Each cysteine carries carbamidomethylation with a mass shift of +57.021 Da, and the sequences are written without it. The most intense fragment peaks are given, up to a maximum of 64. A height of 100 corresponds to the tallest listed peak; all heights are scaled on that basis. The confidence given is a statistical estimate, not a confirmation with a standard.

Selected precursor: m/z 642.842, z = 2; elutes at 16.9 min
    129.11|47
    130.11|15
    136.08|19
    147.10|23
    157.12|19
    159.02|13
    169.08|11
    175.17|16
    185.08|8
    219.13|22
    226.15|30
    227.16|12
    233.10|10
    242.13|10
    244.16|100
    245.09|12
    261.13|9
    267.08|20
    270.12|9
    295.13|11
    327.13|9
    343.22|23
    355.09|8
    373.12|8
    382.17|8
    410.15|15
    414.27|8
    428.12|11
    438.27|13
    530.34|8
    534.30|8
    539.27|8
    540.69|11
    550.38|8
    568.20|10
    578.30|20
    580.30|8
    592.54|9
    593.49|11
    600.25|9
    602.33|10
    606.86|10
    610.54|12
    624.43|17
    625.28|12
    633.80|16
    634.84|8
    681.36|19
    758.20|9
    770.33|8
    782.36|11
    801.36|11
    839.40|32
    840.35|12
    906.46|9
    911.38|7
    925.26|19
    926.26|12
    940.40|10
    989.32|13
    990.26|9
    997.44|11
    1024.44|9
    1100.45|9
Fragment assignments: 147.10 y1, 244.16 y2, 343.22 y3, 414.27 y4, 624.43 y6, 681.36 y7, 782.36 y8, 839.40 y9, 940.40 y10, 997.44 y11, 578.30 y13^2, 758.20 b9, 129.11 y1-H2O, 226.15 y2-H2O, 169.08 b2-H2O, 270.12 b3-H2O, 327.13 b4-H2O, 428.12 b5-H2O, 159.02 a2, 633.80 p-H2O^2, 840.35 y9+i
Candidate peptides:
* EGTGTGTGPLAVPK [0.99]
Chemical formula: C55H93N15O20; Calculated monoisotopic mass: 1283.6721 Da; Share of listed intensity explained: 48%; Taxon: Drosophila melanogaster; Residues whose order the peaks leave open: G2-T3

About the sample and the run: The study covers Drosophila melanogaster and Homo sapiens. Experimental condition: strain: S2. Enzyme used for proteolysis: trypsin. Tandem mass spectra were obtained on Orbitrap Fusion. The fragment scans are low resolution (about ±0.5 m/z).